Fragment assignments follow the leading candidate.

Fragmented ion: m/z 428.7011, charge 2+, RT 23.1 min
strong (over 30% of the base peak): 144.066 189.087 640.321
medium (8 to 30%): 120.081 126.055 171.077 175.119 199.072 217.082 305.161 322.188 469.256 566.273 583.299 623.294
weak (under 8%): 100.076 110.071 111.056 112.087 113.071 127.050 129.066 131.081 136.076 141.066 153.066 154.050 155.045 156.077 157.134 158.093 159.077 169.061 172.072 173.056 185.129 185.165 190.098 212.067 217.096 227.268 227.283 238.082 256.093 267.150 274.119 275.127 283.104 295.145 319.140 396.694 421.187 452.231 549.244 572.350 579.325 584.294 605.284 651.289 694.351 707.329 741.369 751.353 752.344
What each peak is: y5 (640.321), a2 (189.087), y1 (175.119), y3 (469.256), y4 (583.299), F immonium (120.081), y2 (322.188), b2-H2O (199.072), y5-NH3 (623.294), b2 (217.082), y2-NH3 (305.161), y4-NH3 (566.273), b3-H2O (256.093), int(GN) (172.072), y3-NH3 (452.231), int(GNF) (319.140), y1-NH3 (158.093), int(TG) (159.077), int(TG-H2O) (141.066), int(FF-CO) (267.150), int(TG-CO) (131.081), int(FF) (295.145), R-NH3 immonium (112.087), y6 (741.369)
Peptide: DTGNFFR
P(correct): 0.99
Lower-ranked matches: none close
Calculated mass: 855.3875 Da
Mass error: +0.2 ppm
Cleavages seen: 6 of 6
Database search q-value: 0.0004
Observed mass: 855.388 Da

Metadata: enzyme=trypsin. The fragmentation method was HCD.